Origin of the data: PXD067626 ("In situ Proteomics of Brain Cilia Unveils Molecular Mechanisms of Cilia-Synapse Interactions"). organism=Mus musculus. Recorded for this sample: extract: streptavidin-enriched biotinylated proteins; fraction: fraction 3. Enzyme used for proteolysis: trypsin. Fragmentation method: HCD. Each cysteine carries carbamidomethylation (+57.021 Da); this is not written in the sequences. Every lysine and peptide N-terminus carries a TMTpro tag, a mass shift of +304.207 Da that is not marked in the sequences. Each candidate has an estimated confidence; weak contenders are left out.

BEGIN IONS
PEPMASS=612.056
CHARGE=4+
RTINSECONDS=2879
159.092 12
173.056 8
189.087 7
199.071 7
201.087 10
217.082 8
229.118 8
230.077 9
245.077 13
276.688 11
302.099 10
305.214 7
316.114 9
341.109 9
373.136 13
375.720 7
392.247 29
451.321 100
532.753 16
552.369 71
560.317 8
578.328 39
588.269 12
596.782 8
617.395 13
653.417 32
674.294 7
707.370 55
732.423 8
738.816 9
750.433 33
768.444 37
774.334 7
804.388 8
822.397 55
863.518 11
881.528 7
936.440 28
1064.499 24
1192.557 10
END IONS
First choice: SWEDNQQGDEALDTTK (prob. 0.99)
Mods: only the fixed ones
Molecular formula: C91[13C]14H163N23[15N]4O39
Monoisotopic mass: 2444.1953 Da
From protein: Testican-2 (Spock2, Q9ER58)
Species: Mus musculus
Stretches of unproven order: G8-A11
Fragment annotation:
* 451.321 = y1
* 552.369 = y2
* 707.370 = b3
* 822.397 = b4
* 578.328 = b2
* 768.444 = y4
* 750.433 = y4-H2O
* 653.417 = y3
* 392.247 = b1
* 936.440 = b5
* 1064.499 = b6
* 245.077 = int(ED)
* 373.136 = int(GDEA)
* 159.092 = immonium W
* 863.518 = y5-H2O
* 276.688 = y2²⁺
* 302.099 = int(GDE)
* 201.087 = int(EA)
* 1192.557 = b7
* 316.114 = int(DEA)
* 230.077 = int(DN)
* 229.118 = int(LD)
* 173.056 = int(GD)
* 217.082 = int(DT)
* 804.388 = b4-H2O
* 560.317 = b2-H2O
* 305.214 = intact tag
* 199.071 = int(DT-H2O)
* 881.528 = y5
* 189.087 = int(DT-CO)
* 375.720 = y4-H2O²⁺